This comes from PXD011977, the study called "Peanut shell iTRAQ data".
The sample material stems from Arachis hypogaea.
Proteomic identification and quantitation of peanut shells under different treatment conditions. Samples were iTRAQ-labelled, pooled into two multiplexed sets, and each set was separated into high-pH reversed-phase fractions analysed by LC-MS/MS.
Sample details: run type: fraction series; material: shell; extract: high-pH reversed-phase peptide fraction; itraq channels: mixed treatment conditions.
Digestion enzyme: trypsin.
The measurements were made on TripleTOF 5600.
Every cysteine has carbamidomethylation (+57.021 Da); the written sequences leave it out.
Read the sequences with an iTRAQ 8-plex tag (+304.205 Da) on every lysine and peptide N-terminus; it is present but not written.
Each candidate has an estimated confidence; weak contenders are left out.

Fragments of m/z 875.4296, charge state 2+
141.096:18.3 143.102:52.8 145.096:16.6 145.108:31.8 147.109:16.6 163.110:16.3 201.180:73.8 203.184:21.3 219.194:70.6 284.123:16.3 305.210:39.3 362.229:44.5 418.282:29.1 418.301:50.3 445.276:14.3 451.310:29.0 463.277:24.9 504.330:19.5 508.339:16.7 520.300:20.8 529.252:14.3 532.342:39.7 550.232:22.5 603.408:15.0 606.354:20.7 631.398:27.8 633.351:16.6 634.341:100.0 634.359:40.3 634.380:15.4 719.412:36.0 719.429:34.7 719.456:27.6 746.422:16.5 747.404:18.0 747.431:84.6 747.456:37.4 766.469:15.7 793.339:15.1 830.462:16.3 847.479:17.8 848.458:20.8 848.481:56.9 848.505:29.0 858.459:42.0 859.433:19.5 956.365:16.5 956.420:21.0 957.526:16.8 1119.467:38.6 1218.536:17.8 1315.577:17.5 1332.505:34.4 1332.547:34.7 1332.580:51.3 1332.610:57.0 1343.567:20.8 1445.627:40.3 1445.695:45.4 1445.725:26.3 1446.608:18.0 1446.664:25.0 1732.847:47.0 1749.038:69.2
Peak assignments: 550.232 = y5, 793.339 = y7 +NE, 1119.467 = y9 +YY, 1218.536 = y10 +V, 1332.580 = y11 +N, 418.301 = b1 +I, 532.342 = b2 +N, 631.398 = b3 +V, 957.526 = b5 +YY, 603.408 = a3
Possible peptides: {"INVYYNEASCGR": 0.90}
Modified residues: only the fixed ones; Error: -0.7 ppm; Intensity explained: 15%; Source protein: Tubulin beta chain (Ahy_B02g060954, A0A445AJN6); Location: 47-58; Residues the ladder does not order: N6-E7, A8-R12